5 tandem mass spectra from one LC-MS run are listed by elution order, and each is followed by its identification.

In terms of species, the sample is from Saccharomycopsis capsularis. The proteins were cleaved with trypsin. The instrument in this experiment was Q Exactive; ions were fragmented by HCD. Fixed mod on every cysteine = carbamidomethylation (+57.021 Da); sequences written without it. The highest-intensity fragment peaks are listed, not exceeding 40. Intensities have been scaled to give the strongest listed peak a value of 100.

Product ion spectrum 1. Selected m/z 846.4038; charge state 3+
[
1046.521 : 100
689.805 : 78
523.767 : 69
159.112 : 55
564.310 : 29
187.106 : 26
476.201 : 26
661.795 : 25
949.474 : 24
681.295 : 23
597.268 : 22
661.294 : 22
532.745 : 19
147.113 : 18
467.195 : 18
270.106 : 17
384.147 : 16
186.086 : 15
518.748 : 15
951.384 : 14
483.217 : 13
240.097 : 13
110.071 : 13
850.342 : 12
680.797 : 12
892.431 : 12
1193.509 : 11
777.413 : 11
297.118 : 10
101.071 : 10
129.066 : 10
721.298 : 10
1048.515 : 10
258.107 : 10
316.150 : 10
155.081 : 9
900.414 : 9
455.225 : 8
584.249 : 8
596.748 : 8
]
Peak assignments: 1046.521 -> y10, 689.805 -> b12++, 523.767 -> y10++, 159.112 -> a2, 564.310 -> y5, 187.106 -> b2, 476.201 -> b8++, 661.795 -> b11++ isotope, 949.474 -> y9, 681.295 -> b12-NH3++, 597.268 -> b10++, 661.294 -> b11++, 532.745 -> b9++, 147.113 -> y1, 467.195 -> b8-H2O++, 270.106 -> int PGD, 384.147 -> int PGDN, 186.086 -> int QG, 951.384 -> b8, 483.217 -> int PGDNV, 240.097 -> int EQ-H2O, 110.071 -> immonium H, 850.342 -> b7, 680.797 -> b12-H2O++, 1193.509 -> b10, 777.413 -> y7, 101.071 -> immonium Q, 721.298 -> b6, 258.107 -> int EQ, 316.150 -> b3, 155.081 -> int PG, 584.249 -> b5
Leading candidate: SVEMHHETLEQGLPGDNVGFNVK
P(correct): 0.99
Calculated mass: 2536.2016 Da; Matched intensity: 90%; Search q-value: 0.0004; Neutral mass: 2536.190 Da

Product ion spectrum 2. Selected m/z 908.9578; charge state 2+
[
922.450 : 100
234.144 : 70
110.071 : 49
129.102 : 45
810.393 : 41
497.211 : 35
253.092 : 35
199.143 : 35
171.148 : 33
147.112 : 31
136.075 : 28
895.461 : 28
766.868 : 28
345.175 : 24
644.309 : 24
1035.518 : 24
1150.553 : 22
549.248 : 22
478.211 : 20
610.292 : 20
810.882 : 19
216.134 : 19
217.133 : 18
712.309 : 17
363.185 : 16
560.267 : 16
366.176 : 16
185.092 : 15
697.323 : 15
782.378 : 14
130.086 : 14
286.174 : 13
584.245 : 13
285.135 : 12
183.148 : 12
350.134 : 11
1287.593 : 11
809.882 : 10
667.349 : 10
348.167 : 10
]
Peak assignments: 922.450 -> y8, 234.144 -> y2, 110.071 -> immonium H, 129.102 -> y1-H2O, 497.211 -> int PFHD, 253.092 -> int HD, 199.143 -> b2, 171.148 -> a2, 147.112 -> y1, 136.075 -> immonium Y, 895.461 -> b8, 345.175 -> y3-H2O, 644.309 -> y11++, 1035.518 -> y9, 1150.553 -> y10, 549.248 -> y5, 478.211 -> y4, 610.292 -> int PFHDI, 216.134 -> y2-H2O, 712.309 -> y6, 363.185 -> y3, 560.267 -> int PLYAD, 366.176 -> int HDI, 185.092 -> int SP, 782.378 -> b7, 130.086 -> y1-NH3, 286.174 -> b3, 285.135 -> int FH, 350.134 -> int YAD, 809.882 -> y14++, 667.349 -> b6
Leading candidate: VVSPFHDIPLYADESK
P(correct): 0.99
Calculated mass: 1815.9043 Da; Matched intensity: 83%; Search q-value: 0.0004; Neutral mass: 1815.901 Da

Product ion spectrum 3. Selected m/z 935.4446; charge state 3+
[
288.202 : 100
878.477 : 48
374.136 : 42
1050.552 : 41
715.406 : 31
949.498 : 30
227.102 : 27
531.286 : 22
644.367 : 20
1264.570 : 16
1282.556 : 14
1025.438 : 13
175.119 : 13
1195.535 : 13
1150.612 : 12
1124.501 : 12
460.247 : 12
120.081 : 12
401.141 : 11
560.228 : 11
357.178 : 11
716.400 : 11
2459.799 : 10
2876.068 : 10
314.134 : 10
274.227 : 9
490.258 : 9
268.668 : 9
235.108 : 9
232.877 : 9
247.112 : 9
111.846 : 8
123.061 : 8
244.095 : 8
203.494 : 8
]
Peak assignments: 288.202 -> y2, 878.477 -> y8, 374.136 -> int PEM(ox), 1050.552 -> y10, 715.406 -> y7, 949.498 -> y9, 227.102 -> int PE, 531.286 -> y5, 644.367 -> y6, 1264.570 -> b13-H2O, 1282.556 -> b13, 1025.438 -> b10, 175.119 -> y1, 1195.535 -> b12, 1124.501 -> b11, 460.247 -> y4, 120.081 -> immonium F, 401.141 -> b4, 314.134 -> int SPE, 235.108 -> int AY
Leading candidate: NDGNPATHAFVASPEM(ox)VTAYAIAGDLR
P(correct): 0.99
Calculated mass: 2803.3235 Da; Matched intensity: 78%; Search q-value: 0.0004; Neutral mass: 2803.312 Da

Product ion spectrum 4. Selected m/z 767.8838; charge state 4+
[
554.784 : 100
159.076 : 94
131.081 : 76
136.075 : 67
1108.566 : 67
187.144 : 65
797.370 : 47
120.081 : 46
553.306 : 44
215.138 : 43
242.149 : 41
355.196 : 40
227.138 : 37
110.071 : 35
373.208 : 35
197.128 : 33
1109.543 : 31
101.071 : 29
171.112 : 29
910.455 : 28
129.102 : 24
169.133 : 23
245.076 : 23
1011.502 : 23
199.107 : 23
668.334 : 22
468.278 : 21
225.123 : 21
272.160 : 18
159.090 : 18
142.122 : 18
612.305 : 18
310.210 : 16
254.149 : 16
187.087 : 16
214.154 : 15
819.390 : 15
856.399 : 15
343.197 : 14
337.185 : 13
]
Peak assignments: 554.784 -> y9++, 159.076 -> b2, 131.081 -> a2, 136.075 -> immonium Y, 1108.566 -> y9, 187.144 -> int LT-CO, 797.370 -> y6, 120.081 -> immonium F, 553.306 -> y4, 215.138 -> int LT, 242.149 -> int IQ, 355.196 -> b4-H2O, 110.071 -> immonium H, 373.208 -> b4, 197.128 -> int LT-H2O, 101.071 -> immonium Q, 171.112 -> int PT-CO, 910.455 -> y7, 129.102 -> y1-H2O, 245.076 -> int DE, 1011.502 -> y8, 199.107 -> int PT, 668.334 -> y5, 468.278 -> b5-H2O, 272.160 -> b3, 612.305 -> y10++, 254.149 -> b3-H2O, 214.154 -> int IQ-CO, 856.399 -> y14-H2O++, 343.197 -> int TIQ
Leading candidate: SALTIQLIQSHFVDEYDPTIEDSYRK
P(correct): 0.90
Calculated mass: 3067.5138 Da; Matched intensity: 85%; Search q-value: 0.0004; Neutral mass: 3067.506 Da

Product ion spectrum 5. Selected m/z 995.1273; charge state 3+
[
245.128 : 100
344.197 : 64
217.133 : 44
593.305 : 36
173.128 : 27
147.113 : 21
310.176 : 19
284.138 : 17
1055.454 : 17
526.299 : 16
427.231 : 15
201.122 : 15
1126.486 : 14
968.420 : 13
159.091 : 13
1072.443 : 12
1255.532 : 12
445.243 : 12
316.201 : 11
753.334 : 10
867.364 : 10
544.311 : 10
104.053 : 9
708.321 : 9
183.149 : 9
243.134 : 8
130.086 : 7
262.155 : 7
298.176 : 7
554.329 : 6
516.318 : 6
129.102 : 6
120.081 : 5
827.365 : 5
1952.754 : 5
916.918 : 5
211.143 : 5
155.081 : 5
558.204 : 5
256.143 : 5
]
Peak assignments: 245.128 -> int PF, 344.197 -> int VPF, 217.133 -> int PF-CO, 593.305 -> y4, 173.128 -> a2, 147.113 -> y1, 310.176 -> y2, 284.138 -> int PW, 1055.454 -> y8, 526.299 -> b5-H2O, 427.231 -> b4-H2O, 201.122 -> b2, 1126.486 -> y9, 968.420 -> y7, 159.091 -> immonium W, 1255.532 -> y10, 445.243 -> b4, 753.334 -> y5, 544.311 -> b5, 104.053 -> immonium M, 183.149 -> int PI-CO, 243.134 -> int IE, 130.086 -> y1-NH3, 298.176 -> b3, 554.329 -> int PFVPI, 516.318 -> a5, 129.102 -> y1-H2O, 120.081 -> immonium F, 211.143 -> int PI, 256.143 -> int PW-CO
Leading candidate: TVPFVPISGWNGDNMIEASTNCPWYK
P(correct): 0.90
Calculated mass: 2982.3681 Da; Matched intensity: 88%; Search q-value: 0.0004; Neutral mass: 2982.360 Da